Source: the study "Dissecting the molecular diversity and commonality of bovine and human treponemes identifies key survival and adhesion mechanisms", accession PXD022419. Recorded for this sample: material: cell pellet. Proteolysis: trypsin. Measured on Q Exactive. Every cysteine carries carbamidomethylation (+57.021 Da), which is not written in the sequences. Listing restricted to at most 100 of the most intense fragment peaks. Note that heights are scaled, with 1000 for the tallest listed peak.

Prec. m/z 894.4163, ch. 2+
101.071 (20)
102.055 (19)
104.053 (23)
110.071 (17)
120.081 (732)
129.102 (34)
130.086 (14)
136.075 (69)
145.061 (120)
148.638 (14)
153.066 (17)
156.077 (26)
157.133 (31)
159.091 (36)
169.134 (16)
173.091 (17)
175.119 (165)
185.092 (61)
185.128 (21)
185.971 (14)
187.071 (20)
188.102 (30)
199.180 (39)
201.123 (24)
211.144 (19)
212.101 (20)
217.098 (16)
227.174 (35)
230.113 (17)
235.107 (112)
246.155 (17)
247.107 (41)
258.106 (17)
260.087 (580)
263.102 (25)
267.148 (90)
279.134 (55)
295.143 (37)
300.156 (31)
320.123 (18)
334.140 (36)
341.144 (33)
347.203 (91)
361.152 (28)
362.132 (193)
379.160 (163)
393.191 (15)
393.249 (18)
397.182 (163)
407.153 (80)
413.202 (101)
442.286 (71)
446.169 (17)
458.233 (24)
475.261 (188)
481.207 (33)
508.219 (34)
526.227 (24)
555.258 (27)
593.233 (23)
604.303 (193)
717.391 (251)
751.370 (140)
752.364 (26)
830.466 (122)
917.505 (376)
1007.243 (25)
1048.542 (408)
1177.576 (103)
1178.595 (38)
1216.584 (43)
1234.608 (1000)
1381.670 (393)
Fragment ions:
- immonium Q, 101.071
- immonium E, 102.055
- immonium M, 104.053
- immonium F, 120.081
- b2, 145.061
- int. TA, 173.091
- y1, 175.119
- int. GE, 187.071
- int. LL-CO, 199.180
- int. SL, 201.123
- int. QT-H2O, 212.101
- int. LL, 227.174
- int. QT, 230.113
- int. DF-CO, 235.107
- y2, 246.155
- int. EQ, 258.106
- b3, 260.087
- int. DF, 263.102
- int. FF-CO, 267.148
- int. FF, 295.143
- int. GDF, 320.123
- int. FGE, 334.140
- y3, 347.203
- a4, 379.160
- b4, 407.153
- y4-NH3, 458.233
- y4, 475.261
- int. FFGE, 481.207
- b6-H2O, 593.233
- y5, 604.303
- y6, 717.391
- y7, 830.466
- y8, 917.505
- y9, 1048.542
- y10, 1177.576
- y11-H2O, 1216.584
- y11, 1234.608
- y12, 1381.670
Interpretation: SGDFFGEMSLLEQTAR - 99%
Modifications: none
Molecular formula: C77H118N20O27S
Theoretical neutral mass: 1786.8196 Da
Explained intensity: 79%
Backbone bonds with an ion: 14 of 15